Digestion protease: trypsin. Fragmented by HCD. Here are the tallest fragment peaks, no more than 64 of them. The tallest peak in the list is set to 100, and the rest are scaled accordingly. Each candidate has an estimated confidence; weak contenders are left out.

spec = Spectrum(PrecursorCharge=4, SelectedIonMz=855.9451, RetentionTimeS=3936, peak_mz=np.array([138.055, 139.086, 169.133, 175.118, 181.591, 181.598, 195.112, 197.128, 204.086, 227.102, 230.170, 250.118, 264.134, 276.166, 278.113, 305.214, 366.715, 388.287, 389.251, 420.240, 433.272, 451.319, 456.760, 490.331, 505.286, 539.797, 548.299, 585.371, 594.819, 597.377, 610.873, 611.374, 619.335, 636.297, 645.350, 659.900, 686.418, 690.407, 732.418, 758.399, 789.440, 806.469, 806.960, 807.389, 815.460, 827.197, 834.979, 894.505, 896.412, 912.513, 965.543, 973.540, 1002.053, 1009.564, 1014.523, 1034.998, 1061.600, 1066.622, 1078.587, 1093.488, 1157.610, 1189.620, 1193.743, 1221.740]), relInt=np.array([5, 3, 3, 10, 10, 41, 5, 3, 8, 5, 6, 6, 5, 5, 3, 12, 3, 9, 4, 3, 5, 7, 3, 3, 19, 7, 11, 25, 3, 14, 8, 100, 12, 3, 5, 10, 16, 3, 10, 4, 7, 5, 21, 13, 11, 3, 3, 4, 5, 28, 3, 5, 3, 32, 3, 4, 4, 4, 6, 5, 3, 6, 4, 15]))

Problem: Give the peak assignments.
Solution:
- 611.374: b6²⁺
- 1009.564: y9
- 912.513: y8
- 585.371: y5
- 505.286: y9²⁺
- 686.418: y6
- 1221.740: b6
- 619.335: b3
- 305.214: cleaved tag
- 815.460: y7
- 548.299: b2
- 175.118: y1
- 732.418: b4
- 659.900: b7²⁺
- 539.797: y10-H3PO4²⁺
- 789.440: b5
- 1078.587: y10-H3PO4
- 276.166: y2
- 433.272: b1
- 973.540: b14²⁺
- 227.102: int(PE)
- 195.112: int(PP)
- 389.251: y3
- 894.505: b12²⁺
- 1193.743: a6
- 1002.053: b15²⁺
- 197.128: int(PV)
- 490.331: int(GK[+304.2071])
- 456.760: y8²⁺
- 834.979: b11-H2O²⁺
- 1157.610: b18-H3PO4²⁺
- 169.133: int(PV-CO)

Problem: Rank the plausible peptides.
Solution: [+304.2071]-QDAIGK[+304.2071]PPPSSTSAGNQS[+79.9663]PPETPVLTR, firm, 98%

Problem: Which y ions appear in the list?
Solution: y1, y2, y3, y5, y6, y7, y8 and y9.

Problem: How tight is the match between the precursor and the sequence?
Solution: We calculate m/z 855.9469, so the error is -2.0 ppm.

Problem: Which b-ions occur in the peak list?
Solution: b1, b2, b3, b4, b5, b6, b7, b12, b14 and b15.

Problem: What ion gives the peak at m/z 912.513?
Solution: Identity of m/z 912.513: y8 - the last 8 residues (PETPVLTR), charge 1+.